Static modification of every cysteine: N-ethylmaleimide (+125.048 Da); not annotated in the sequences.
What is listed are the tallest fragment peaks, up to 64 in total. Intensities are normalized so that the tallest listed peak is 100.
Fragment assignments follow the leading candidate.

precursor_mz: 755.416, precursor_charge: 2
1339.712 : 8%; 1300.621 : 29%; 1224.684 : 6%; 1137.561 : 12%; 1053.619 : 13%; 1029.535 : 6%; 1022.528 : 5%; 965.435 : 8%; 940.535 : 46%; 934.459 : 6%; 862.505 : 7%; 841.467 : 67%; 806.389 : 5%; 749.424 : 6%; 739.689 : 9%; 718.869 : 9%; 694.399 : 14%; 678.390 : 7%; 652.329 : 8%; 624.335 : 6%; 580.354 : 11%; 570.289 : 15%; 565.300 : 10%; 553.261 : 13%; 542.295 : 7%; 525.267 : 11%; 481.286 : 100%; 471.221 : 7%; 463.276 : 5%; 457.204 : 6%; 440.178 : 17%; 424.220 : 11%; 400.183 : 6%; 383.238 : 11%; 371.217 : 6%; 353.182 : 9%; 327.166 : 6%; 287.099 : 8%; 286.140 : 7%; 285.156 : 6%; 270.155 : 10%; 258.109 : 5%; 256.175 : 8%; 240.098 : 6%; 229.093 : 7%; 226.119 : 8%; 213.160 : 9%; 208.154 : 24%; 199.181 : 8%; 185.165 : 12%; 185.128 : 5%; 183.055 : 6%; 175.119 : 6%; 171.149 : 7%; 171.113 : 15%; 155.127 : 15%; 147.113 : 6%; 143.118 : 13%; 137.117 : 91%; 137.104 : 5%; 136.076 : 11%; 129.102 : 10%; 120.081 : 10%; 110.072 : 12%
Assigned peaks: y1 155.127 | y2 256.175 | y4 481.286 | y5 580.354 | y6 694.399 | y7 841.467 | y8 940.535 | y9 1053.619 | y11 1224.684 | y12 1339.712 | b2 171.113 | b3 286.140 | b5 457.204 | b6 570.289 | b10 1029.535 | y1-H2O 137.117 | y4-H2O 463.276 | b5-NH3 440.178 | b6-NH3 553.261 | b7-NH3 652.329 | a2 143.118 | a6 542.295 | int. LV-CO 185.165 | int. LV 213.160 | int. PQ 226.119 | int. GNL 285.156 | int. DGN 287.099 | int. PQT 327.166 | int. DGNL 400.183 | Imm-F 120.081
Best match: VADGNLVFNVPQTK[Label:13C(6)15N(2)], 0.99
Modifications: a heavy SILAC label on K14 | Chemical formula: C61[13C]6H108N16[15N]2O21 | Calculated monoisotopic mass: 1508.8078 Da | Observed mass: 1508.817 Da

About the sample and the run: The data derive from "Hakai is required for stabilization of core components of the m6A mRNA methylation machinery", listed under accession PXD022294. Taxon: Drosophila melanogaster. The sample: strain: S2R+; material: cells; silac mix: Hakai knockdown (heavy) vs lacZ control knockdown (light), forward. Proteolytic enzyme: trypsin. Fragmentation: HCD; instrument: Q Exactive Plus.